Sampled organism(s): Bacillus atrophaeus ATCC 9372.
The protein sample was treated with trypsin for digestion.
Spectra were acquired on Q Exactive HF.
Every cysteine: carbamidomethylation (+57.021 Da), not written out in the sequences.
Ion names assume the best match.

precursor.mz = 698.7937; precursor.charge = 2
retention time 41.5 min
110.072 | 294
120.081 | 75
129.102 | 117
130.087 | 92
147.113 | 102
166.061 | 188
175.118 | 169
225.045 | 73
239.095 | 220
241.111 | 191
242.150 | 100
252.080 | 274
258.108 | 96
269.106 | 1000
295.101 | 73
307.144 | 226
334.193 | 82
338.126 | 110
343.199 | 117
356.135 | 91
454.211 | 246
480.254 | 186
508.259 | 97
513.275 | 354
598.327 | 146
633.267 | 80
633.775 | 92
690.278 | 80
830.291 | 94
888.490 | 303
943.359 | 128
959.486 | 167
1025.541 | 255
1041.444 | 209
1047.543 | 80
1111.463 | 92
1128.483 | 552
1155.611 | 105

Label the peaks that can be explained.
y1 at 147.113; y2 at 307.144; y3 at 454.211; y8 at 1041.444; y9 at 1128.483; y10++ at 633.267; b2 at 269.106; b3 at 356.135; b7 at 830.291; b8 at 943.359; y1-H2O at 129.102; y1-NH3 at 130.087; y9-NH3 at 1111.463; b3-H2O at 338.126; a2 at 241.111; precursor-NH3++ at 690.278; imm(H) at 110.072; imm(F) at 120.081

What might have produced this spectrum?
MHSAENCIFCK
P(correct): 99%
Next best: none

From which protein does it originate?
Hit-family hydrolase (BATR1942_02645, A0ABM5LU96), residues 1 to 11.